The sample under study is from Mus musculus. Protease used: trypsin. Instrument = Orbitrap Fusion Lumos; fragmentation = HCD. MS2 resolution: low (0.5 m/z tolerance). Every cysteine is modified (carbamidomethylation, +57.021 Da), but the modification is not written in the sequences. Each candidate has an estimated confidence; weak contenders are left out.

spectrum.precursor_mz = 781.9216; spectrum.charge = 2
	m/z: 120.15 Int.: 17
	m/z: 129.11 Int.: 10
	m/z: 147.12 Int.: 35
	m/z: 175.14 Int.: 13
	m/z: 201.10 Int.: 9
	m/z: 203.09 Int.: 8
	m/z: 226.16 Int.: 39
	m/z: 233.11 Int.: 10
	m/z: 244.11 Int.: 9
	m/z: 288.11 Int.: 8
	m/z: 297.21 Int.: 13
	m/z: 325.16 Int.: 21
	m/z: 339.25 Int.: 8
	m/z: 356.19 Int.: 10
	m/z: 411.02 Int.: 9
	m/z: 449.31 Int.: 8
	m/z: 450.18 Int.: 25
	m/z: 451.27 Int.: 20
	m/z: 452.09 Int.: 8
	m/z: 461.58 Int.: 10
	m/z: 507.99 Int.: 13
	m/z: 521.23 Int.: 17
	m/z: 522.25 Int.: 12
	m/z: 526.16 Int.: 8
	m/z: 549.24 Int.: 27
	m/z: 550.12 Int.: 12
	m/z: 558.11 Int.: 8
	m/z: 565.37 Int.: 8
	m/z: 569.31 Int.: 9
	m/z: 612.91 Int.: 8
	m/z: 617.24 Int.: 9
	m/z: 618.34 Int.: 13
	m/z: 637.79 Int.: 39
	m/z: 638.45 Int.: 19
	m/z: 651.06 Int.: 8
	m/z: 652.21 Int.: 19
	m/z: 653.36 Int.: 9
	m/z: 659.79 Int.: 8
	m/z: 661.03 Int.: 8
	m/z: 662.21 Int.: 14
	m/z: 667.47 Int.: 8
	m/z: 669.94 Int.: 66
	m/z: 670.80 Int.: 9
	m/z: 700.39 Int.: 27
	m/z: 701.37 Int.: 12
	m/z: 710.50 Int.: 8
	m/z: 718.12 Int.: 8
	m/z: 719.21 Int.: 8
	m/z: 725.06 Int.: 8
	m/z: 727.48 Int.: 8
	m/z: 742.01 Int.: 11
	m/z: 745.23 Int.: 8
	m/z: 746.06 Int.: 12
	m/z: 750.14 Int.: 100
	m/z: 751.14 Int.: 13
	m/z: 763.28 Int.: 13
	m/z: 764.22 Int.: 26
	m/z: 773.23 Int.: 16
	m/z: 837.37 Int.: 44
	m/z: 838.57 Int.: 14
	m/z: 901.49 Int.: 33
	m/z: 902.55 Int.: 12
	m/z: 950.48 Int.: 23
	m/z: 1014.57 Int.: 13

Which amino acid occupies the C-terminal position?
Arginine, written R.

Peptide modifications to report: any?
Yes, the peptide bears cyclisation to pyroglutamate on the N-terminus and oxidation on M8.

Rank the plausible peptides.
[Gln->pyro-Glu]-QLPQVLHM[Oxidation]SELLR
Conf.: secure, 99%

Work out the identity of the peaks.
175.14 → y1
288.11 → y2
450.18 → b4
507.99 → y8^2
521.23 → a5
549.24 → b5
550.12 → b5 13C
617.24 → y5
662.21 → b6
669.94 → y11^2
764.22 → y6
901.49 → y7
902.55 → y7 13C
1014.57 → y8

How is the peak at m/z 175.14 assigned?
What appears at m/z 175.14 is y1, namely the last residue (R), charge 1+.